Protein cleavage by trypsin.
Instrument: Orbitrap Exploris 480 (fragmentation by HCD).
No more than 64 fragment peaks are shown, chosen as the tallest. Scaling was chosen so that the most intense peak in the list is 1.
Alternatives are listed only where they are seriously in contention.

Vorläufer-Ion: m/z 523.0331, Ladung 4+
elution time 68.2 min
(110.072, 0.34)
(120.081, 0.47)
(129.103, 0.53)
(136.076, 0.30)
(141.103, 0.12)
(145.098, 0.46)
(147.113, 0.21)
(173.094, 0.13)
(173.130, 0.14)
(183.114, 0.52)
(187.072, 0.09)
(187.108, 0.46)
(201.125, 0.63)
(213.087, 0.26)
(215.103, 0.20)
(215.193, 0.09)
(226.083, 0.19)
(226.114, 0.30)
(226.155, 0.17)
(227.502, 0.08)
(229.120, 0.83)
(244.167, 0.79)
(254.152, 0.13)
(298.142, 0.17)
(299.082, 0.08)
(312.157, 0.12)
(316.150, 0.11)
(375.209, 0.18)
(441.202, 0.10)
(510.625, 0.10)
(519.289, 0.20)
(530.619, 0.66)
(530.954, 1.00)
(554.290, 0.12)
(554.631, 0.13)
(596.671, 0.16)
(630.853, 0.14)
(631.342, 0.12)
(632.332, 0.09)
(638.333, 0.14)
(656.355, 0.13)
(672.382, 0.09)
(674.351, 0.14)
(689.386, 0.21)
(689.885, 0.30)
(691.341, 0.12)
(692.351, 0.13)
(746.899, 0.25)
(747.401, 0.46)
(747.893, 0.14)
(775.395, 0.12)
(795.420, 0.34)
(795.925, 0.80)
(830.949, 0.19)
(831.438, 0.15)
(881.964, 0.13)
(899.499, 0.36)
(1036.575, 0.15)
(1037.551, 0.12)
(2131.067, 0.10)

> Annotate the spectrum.
147.113 y1 +K | 244.167 y2 +P | 375.209 y3 +M | 899.499 y8 | 1036.575 y9 +H | 689.386 y12^2+ +VEL | 746.899 y13^2+ +D | 795.420 y14^2+ +P | 530.619 y14^3+ | 830.949 y15^2+ +A | 229.120 b2 +LD | 129.103 y1-H2O | 226.155 y2-H2O | 630.853 y11-H2O^2+ | 631.342 y11-NH3^2+ | 201.125 a2 | 298.142 int DVT-H2O | 312.157 int PDV | 316.150 int DVT | 441.202 int PDVE | 691.341 int PDVELH | 110.072 H immonium | 530.954 y14^3+ isotope | 689.885 y12^2+ isotope

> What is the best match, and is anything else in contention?
LDVTAPDVELHGPELKMPK
Certainty: 99%
Close rivals: none in contention

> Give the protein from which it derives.
Neuroblast differentiation-associated protein AHNAK (AHNAK, A0ABM5F573, Pogona vitticeps), residues 654 to 672.

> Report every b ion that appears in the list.
b2.

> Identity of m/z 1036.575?
The signal at m/z 1036.575 corresponds to y9, namely the last 9 residues (HGPELKMPK), charge 1+.